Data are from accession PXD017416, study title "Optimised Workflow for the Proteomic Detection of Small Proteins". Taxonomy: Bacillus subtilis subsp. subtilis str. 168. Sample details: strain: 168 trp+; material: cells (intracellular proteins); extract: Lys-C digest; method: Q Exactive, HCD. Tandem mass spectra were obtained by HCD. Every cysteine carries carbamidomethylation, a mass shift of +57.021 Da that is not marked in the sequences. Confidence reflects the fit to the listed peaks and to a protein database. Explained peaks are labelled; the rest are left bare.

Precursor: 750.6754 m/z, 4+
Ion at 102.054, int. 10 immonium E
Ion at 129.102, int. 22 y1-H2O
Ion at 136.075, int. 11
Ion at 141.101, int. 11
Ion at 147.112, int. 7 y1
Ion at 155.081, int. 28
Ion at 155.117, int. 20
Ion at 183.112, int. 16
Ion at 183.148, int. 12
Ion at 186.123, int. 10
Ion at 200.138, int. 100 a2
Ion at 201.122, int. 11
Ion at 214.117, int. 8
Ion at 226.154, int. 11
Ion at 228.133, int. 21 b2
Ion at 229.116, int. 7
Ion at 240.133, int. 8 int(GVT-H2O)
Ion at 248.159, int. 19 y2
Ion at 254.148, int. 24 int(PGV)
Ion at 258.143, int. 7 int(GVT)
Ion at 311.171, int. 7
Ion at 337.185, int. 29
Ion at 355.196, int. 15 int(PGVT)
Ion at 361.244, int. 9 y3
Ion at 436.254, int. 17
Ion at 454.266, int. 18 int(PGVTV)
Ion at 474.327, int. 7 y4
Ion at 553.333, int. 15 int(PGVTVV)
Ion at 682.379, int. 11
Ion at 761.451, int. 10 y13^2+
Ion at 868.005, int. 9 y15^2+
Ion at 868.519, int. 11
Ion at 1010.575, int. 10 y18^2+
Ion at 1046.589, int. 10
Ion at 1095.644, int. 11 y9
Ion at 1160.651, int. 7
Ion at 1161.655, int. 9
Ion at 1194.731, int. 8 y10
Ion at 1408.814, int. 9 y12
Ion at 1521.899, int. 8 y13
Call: NIPGVTVVEAN[Deamidated]GINVLDVVNHEKLLITK (medium)